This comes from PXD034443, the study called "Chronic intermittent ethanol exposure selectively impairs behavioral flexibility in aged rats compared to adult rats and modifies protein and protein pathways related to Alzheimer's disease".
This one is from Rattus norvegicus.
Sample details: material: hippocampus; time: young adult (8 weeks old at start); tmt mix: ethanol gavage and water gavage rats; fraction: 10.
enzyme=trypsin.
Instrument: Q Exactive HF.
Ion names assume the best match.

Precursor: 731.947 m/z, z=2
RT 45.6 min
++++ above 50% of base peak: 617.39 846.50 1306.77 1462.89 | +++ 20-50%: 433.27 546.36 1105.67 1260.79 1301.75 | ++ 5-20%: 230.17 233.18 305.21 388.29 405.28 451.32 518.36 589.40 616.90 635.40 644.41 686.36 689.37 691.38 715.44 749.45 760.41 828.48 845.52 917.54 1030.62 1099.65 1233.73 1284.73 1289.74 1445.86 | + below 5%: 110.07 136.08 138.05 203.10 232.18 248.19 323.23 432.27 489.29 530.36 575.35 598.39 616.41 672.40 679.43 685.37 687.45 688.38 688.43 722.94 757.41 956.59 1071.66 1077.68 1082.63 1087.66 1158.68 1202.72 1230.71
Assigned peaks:
| m/z | ion |
|---|---|
| 203.10 | y2 +PS |
| 635.40 | y3 +K(+304.21) |
| 749.45 | y4 +N |
| 846.50 | y5 +P |
| 917.54 | y6 +A |
| 1030.62 | y7 +L |
| 433.27 | b1 +(+304.21)-Q |
| 546.36 | b2 +L |
| 617.39 | b3 +A |
| 1260.79 | b6 +PNK(+304.21) |
| 679.43 | b7(2+) +P |
| 405.28 | a1 |
| 518.36 | a2 |
| 589.40 | a3 |
| 722.94 | prec-18(2+) |
| 1462.89 | prec |
| 530.36 | internal-K(+304.21)P |
| 644.41 | internal-PNK(+304.21) |
| 715.44 | internal-APNK(+304.21) |
| 305.21 | intact tag |
Match: (+304.21)-QLAPNK(+304.21)PS, almost certain, 99%
Mods: a TMTpro tag on the N-terminus and a TMTpro tag on K6
Chemical formula: C53[13C]14H113N13[15N]4O18
Protein: Rho-associated protein kinase 2 (Rock2, Q62868)
Location: 1381-1388
Taxon: Rattus norvegicus